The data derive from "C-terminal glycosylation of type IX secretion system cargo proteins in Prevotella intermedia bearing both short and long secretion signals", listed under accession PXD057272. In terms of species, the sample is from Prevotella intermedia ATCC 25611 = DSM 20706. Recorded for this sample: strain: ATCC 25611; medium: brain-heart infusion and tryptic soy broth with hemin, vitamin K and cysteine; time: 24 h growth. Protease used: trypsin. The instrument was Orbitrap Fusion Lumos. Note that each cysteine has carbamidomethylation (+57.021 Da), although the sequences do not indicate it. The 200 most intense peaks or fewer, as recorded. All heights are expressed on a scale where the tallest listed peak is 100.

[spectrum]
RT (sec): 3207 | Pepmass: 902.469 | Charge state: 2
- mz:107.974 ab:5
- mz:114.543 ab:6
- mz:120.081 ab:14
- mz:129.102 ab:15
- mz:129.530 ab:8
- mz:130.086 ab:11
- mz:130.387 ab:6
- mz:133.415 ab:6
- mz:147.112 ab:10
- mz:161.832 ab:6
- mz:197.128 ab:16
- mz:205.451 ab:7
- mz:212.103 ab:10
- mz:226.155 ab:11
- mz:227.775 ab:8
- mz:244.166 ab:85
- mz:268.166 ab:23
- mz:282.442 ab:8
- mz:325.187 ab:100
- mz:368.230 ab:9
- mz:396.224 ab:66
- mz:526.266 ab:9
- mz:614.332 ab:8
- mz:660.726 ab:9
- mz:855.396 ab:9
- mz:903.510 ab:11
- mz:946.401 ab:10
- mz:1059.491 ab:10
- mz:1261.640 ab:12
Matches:
#1 (+26)-IGAGAFADCGLTSISIPK, 90%
PTMs: an acetaldehyde adduct on the N-terminus
Theoretical neutral mass: 1802.9237 Da
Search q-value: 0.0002
Measured neutral mass: 1802.923 Da
Explained peaks: 120.081 [imm. F] | 129.102 [y1-H2O+] | 130.086 [y1-NH3+] | 147.112 [y1+] | 197.128 [b2+] | 226.155 [y2-H2O+] | 244.166 [y2+] | 268.166 [b3+] | 325.187 [b4+] | 368.230 [a5+] | 396.224 [b5+] | 614.332 [b7+] | 946.401 [b10+] | 1059.491 [b11+] | 1261.640 [y12+]